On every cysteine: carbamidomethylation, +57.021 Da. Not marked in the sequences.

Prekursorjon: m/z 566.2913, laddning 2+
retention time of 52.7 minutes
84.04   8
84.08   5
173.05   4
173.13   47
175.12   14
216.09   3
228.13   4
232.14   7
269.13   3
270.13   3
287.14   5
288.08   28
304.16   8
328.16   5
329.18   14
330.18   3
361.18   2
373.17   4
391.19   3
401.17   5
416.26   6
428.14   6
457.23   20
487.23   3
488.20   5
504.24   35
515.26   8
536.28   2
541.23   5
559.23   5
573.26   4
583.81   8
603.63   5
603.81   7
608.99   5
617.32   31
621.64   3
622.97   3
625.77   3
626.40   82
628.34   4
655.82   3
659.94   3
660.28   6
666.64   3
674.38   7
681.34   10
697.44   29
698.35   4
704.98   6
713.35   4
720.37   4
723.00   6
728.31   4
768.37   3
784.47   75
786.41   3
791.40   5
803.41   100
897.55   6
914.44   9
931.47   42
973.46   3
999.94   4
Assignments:
y6 803.41
a2 173.13
y7 931.47
y4 504.24
y5 617.32
y7-18^2+ 457.23
b3 329.18
y1 175.12
y7-17 914.44
b4 515.26
y2 304.16
b5 628.34
Putative peptide: SIQWIAEER
ID confidence: secure
Modified residues: none; Formula: C50H78N14O16; Calculated mass: 1130.5720 Da; Matched intensity: 43%; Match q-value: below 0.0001; Protein: Large ribosomal subunit protein eL15 (rpl15e, A0A1N5T5S8); Protein positions: 99-107; Protein's organism: Cuniculiplasma divulgatum; Precursor neutral mass: 1130.568 Da; Order not fixed by the main ion series: S1-I2, A6-E7

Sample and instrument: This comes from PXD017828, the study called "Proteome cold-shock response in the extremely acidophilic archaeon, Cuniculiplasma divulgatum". Material from Cuniculiplasma divulgatum was analysed. The study asks how the acidophilic archaeon Cuniculiplasma divulgatum responds to a short cold shock. Triplicate exponential cultures grown at 37 °C were split; one half was placed at 0 °C for 3 h while the other half stayed at 37 °C, and intracellular proteomes were compared by label-free quantification. Conditions of this sample: strain: S5 (JCM 30642T); material: cells; medium: modified DSMZ medium 88. Cleavage enzyme: trypsin.